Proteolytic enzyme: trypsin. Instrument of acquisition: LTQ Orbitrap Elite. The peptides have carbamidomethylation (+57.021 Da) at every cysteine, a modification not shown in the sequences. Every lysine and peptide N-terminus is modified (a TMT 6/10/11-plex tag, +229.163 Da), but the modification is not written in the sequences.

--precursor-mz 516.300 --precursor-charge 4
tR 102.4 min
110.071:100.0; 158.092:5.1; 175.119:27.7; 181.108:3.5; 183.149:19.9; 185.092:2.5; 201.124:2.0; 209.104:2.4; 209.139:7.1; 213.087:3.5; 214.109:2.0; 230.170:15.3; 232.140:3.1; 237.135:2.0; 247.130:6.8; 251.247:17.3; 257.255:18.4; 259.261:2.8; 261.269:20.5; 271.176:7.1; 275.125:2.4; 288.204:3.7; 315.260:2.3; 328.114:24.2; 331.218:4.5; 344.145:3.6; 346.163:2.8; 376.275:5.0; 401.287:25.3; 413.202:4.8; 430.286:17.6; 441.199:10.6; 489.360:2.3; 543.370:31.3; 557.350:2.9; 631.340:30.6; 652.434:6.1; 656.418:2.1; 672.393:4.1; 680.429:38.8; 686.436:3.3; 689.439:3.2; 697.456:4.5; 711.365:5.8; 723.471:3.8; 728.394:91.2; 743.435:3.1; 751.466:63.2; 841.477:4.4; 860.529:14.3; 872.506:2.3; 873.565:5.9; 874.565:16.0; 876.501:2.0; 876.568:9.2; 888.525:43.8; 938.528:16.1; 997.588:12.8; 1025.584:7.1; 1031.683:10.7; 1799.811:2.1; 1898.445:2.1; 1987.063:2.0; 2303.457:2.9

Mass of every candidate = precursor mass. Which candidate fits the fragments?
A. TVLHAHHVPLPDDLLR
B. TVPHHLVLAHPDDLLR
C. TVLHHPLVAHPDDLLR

A, sequence TVLHAHHVPLPDDLLR.

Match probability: 99%
Peak labels:
mz,ion
175.119,y1
288.204,y2
401.287,y3
631.340,y5
728.394,y6
841.477,y7
938.528,y8
331.218,b1
430.286,b2
543.370,b3
680.429,b4
751.466,b5
888.525,b6
1025.584,b7
158.092,y1-NH3
271.176,y2-NH3
711.365,y6-NH3
652.434,a4
723.471,a5
860.529,a6
997.588,a7
181.108,internal-HA-CO
185.092,internal-PD-CO
209.104,internal-HA
209.139,internal-HV-CO
213.087,internal-PD
237.135,internal-HV
247.130,internal-HH-CO
275.125,internal-HH
328.114,internal-PDD
344.145,internal-DDL
346.163,internal-HAH
441.199,internal-LPDD
110.071,imm H
230.170,intact tag